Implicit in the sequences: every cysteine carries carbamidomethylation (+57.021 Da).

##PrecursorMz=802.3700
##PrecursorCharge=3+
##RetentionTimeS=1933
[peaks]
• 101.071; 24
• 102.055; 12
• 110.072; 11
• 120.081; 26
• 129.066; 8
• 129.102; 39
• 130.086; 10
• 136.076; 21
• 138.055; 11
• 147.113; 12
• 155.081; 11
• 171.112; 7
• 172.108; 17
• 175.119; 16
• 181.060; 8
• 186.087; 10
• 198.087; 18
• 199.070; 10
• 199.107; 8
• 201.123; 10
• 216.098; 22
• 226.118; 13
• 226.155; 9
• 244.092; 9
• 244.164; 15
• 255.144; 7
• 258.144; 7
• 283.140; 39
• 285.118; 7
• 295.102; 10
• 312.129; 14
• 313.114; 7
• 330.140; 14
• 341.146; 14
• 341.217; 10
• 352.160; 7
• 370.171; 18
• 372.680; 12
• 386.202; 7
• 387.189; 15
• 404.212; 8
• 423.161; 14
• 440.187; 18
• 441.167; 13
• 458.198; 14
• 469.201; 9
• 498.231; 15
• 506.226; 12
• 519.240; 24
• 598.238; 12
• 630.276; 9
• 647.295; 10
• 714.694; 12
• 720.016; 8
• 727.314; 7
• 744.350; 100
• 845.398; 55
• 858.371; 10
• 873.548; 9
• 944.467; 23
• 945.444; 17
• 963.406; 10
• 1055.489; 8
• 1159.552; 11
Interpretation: QGGSQPSSFSPGQSQVTPQDQEK isolated at M+1
Match confidence: more likely than not
Could also be: QGGSQPSSFSPGQ[Deamidated]SQVTPQDQEK (less likely)
The 1 Da shift has two readings: isotope or deamidation.
Fragment assignments (top candidate):
m/z 101.071: a1
m/z 102.055: immonium E
m/z 120.081: immonium F
m/z 129.102: y1-H2O
m/z 130.086: y1-NH3
m/z 147.113: y1
m/z 155.081: internal-PG
m/z 171.112: internal-TP-CO
m/z 186.087: b2
m/z 198.087: internal-SQ-H2O
m/z 199.107: internal-TP
m/z 201.123: internal-VT
m/z 216.098: internal-SQ
m/z 226.118: internal-QP
m/z 244.092: internal-QD
m/z 258.144: y2-H2O
m/z 283.140: internal-PGQ
m/z 312.129: b4-H2O
m/z 313.114: b4-NH3
m/z 330.140: b4
m/z 341.146: internal-PQD
m/z 370.171: internal-GSQP
m/z 372.680: y6^2
m/z 386.202: y3-H2O
m/z 387.189: y3-NH3
m/z 404.212: y3
m/z 440.187: b5-H2O
m/z 441.167: b5-NH3
m/z 458.198: b5
m/z 469.201: internal-PQDQ
m/z 498.231: internal-PGQSQ
m/z 506.226: internal-PSSFS
m/z 519.240: y4
m/z 630.276: y5-NH3
m/z 647.295: y5
m/z 744.350: y6
m/z 845.398: y7
m/z 858.371: b9-H2O
m/z 944.467: y8
m/z 963.406: b10
m/z 1055.489: y9-NH3
m/z 1159.552: y10

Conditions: The sample under study is from Homo sapiens. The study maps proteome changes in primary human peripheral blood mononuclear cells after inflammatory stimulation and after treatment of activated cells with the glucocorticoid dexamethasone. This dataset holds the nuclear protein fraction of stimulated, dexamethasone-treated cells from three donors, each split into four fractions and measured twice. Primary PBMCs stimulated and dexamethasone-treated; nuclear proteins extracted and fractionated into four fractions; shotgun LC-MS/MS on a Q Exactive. Proteins were subjected to digestion with trypsin. These are HCD spectra.